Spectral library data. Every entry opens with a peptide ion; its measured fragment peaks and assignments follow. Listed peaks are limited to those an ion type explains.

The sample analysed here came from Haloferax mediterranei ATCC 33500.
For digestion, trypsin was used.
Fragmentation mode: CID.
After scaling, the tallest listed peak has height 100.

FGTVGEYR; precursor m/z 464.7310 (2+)
72.081	17	immonium V
120.080	97	immonium F
136.076	12	immonium Y
205.095	24	b2
258.141	10	int. GTV
278.150	6	a3
288.131	13	b3-H2O
338.181	19	y2
353.676	19	y6-H2O²⁺
449.218	8	y3-H2O
455.724	45	precursor-H2O²⁺
467.218	5	y3
524.244	100	y4
591.273	7	b6
623.314	23	y5
736.332	3	b7-H2O
763.361	6	y7-H2O
781.382	20	y7
Confidence in the match: 99%

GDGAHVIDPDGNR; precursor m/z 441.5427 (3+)
70.064	89	immonium P
72.081	23	immonium V
86.095	16	immonium L/I
110.072	11	immonium H
145.061	22	a2
173.052	9	b2
175.122	24	y1
209.140	22	int. HV-CO
237.136	33	int. HV
270.631	34	y5-H2O²⁺
279.635	100	y5²⁺
316.659	16	b7-H2O²⁺
328.116	13	int. DPD
328.187	11	int. VID
346.184	81	y3
374.171	19	b8-H2O²⁺
383.177	56	b8²⁺
438.175	10	b5
461.210	17	y4
537.247	11	b6
558.261	73	y5
575.781	20	y11²⁺
576.281	27	y11²⁺ M+1
650.318	7	b7
673.296	14	y6
747.342	15	b8-H2O
765.347	78	b8
786.376	10	y7
Confidence in the match: 99%

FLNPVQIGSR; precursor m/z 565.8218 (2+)
60.045	3	immonium S
70.064	7	immonium P
86.095	23	immonium L/I
87.055	14	immonium N
120.081	67	immonium F
121.082	4	immonium F M+1
158.090	3	y1-NH3
169.134	4	int. PV-CO
175.116	2	y1
197.127	10	int. PV
212.101	7	int. NP
228.133	8	int. LN
233.165	62	a2
261.159	65	b2
302.141	2	y3-NH3
311.170	7	int. NPV
319.170	17	y3
325.186	5	int. LNP
347.202	2	a3
358.177	3	b3-NH3
375.202	37	b3
378.723	24	y7²⁺
432.259	8	y4
435.744	49	y8²⁺
472.262	2	b4
492.284	4	y9²⁺
543.285	4	y5-NH3
557.307	4	precursor-NH3²⁺
560.313	13	y5
659.384	4	y6
739.396	2	y7-NH3
756.437	100	y7
795.433	2	b7-NH3
812.466	2	b7
853.456	2	y8-NH3
870.478	45	y8
983.558	2	y9
Confidence in the match: 99%